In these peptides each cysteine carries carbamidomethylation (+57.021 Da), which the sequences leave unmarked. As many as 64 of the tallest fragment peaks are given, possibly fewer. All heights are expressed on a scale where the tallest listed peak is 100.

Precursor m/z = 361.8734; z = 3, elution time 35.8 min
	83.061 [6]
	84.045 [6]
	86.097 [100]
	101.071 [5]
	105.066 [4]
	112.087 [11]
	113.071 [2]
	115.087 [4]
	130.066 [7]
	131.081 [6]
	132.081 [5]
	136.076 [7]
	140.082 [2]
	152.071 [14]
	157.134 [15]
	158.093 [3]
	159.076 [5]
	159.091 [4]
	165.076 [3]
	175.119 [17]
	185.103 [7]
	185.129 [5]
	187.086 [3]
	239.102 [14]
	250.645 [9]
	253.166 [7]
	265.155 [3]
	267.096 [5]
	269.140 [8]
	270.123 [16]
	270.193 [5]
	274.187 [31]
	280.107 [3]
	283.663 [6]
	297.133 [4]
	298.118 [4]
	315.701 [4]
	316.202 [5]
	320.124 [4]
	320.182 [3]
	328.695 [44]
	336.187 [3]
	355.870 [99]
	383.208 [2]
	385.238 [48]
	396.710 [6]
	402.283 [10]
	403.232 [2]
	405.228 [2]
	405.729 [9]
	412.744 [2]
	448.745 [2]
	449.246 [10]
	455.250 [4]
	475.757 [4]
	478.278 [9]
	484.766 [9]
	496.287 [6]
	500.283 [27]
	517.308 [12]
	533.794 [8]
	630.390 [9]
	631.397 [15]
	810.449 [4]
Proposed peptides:
  QWLRPEVR 0.95
PTMs: none | Bonds covered: 7 of 7 | Neutral mass: 1082.598 Da | Residues whose order the peaks leave open: none
Ions assigned:
imm E-H2O: 84.05
imm L/I: 86.10
a1: 101.07
imm R-NH3: 112.09
y1-NH3: 158.09
imm W: 159.09
y1: 175.12
y4++: 250.65
internal-LR: 270.19
y2: 274.19
b4-H2O++: 283.66
b2-H2O: 297.13
b2-NH3: 298.12
y5-NH3++: 320.18
y5++: 328.70
precursor-H2O+++: 355.87
y6++: 385.24
b6-H2O++: 396.71
y3: 403.23
b7++: 455.25
y7++: 478.28
internal-LRPE: 496.29
y4: 500.28

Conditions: The biological source of the sample is Homo sapiens. Cleaved with trypsin. Frag. method: HCD.